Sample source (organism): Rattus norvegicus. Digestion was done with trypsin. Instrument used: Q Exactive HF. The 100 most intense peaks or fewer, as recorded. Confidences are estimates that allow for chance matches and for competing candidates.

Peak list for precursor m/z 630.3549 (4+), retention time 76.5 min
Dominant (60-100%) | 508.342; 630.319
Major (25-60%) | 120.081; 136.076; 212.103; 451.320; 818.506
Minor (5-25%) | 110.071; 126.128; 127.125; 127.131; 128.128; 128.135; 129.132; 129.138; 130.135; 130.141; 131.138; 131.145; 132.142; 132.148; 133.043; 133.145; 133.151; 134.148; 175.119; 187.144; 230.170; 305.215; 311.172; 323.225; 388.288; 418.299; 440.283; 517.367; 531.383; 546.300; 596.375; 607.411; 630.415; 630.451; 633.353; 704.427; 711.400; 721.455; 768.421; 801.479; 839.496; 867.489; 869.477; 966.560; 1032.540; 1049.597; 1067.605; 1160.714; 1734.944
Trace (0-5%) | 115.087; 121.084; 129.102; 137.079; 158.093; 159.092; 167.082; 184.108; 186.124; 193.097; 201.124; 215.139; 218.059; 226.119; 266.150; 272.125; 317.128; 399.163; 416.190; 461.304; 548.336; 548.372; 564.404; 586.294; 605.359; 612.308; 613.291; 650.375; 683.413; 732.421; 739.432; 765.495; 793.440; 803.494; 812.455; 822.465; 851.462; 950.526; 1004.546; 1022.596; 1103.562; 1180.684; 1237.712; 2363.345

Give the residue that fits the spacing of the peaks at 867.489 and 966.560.
The gap is 99.071, which matches valine (V), residue mass 99.068.

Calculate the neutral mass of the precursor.
In daltons, 2517.390, from (m/z − 1.00728) × 4.

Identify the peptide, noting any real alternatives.
YK(tmtpro)DGVVTIGC(cam)VGFPNVGK(tmtpro) [0.99]

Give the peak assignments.
120.081 F immonium, 121.084 F immonium iso1, 126.128 tag reporter, 127.125 tag reporter, 127.131 tag reporter, 128.128 tag reporter, 128.135 tag reporter, 129.132 tag reporter, 129.138 tag reporter, 130.135 tag reporter, 130.141 tag reporter, 131.138 tag reporter, 131.145 tag reporter, 132.142 tag reporter, 132.148 tag reporter, 133.043 C(cam) immonium, 133.145 tag reporter, 133.151 tag reporter, 134.148 tag reporter, 136.076 Y immonium, 137.079 Y immonium iso1, 184.108 PN-CO internal, 187.144 TI-CO internal, 201.124 VT internal, 212.103 PN internal, 215.139 TI internal, 218.059 GC(cam) internal, 272.125 DGV internal, 305.215 intact tag, 311.172 PNV internal, 317.128 GC(cam)V internal, 416.190 GFPN internal, 451.320 y1, 508.342 y2, 548.336 K(tmtpro)D internal, 596.375 b2, 605.359 K(tmtpro)DG internal, 607.411 y3, 704.427 y4-NH3, 711.400 b3, 721.455 y4, 768.421 b4, 801.479 y5-NH3, 818.506 y5, 839.496 a5, 867.489 b5, 966.560 b6, 1022.596 y7, 1049.597 b7-H2O, 1067.605 b7, 1180.684 b8, 1237.712 b9

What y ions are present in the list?
y1, y2, y3, y4, y5 and y7.

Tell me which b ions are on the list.
b2, b3, b4, b5, b6, b7, b8 and b9.

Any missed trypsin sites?
The count is 1, after K2.